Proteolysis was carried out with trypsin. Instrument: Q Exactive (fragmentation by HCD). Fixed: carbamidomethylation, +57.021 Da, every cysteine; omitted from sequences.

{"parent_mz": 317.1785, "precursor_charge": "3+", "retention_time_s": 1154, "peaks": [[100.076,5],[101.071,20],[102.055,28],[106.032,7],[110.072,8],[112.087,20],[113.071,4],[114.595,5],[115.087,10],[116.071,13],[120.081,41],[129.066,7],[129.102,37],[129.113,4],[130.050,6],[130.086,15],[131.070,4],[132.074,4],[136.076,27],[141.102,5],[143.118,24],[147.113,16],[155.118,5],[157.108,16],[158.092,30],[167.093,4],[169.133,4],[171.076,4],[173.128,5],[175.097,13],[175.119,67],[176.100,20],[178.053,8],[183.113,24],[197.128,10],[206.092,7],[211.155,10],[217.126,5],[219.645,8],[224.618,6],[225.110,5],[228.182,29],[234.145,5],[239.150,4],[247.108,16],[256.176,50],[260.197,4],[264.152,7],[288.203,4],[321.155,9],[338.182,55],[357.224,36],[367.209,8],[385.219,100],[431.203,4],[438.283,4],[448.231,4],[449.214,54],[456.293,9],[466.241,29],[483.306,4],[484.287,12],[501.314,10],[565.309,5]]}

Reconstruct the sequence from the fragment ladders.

The precursor is at m/z 317.1785, its charge is 3+, and its neutral mass is 948.514 Da.

y series (read from the C-terminus; start 19.018, water plus a proton):
y1 175.119: +156.101 = R
y2 338.182: +163.063 = Y
y3 466.241: +128.059 = Q
y4 565.309: +99.068 = V
From: last y ion; to: whole peptide (MH+); difference: 384.21 = an open gap

For the b series, read from the N-terminus and start from a proton (1.007):
b2 256.176: +255.169 = a mass that would fit R + V
b3 385.219: +129.043 = E
b4 484.287: +99.068 = V
From the last b ion to the whole peptide (MH+, less water): 447.22 = an open gap

Putting the steps together: <255.169>EVQYR. This is not a full sequence.

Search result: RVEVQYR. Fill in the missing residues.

RV accounts for the 255.169 gap (calc. 255.170).
Total: 948.514 Da calculated, 948.514 Da from the precursor.

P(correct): 0.99
Explained peaks:
* 175.12 = y1
* 338.18 = y2
* 466.24 = y3
* 565.31 = y4
* 256.18 = b2
* 385.22 = b3
* 484.29 = b4
* 157.11 = y1-H2O
* 158.09 = y1-NH3
* 321.16 = y2-NH3
* 448.23 = y3-H2O
* 449.21 = y3-NH3
* 225.11 = y3-NH3^2+
* 239.15 = b2-NH3
* 120.08 = b2-NH3^2+
* 367.21 = b3-H2O
* 129.11 = a1
* 228.18 = a2
* 357.22 = a3
* 456.29 = a4
* 101.07 = imm. Q
* 102.06 = imm. E
* 112.09 = imm. R-NH3
* 136.08 = imm. Y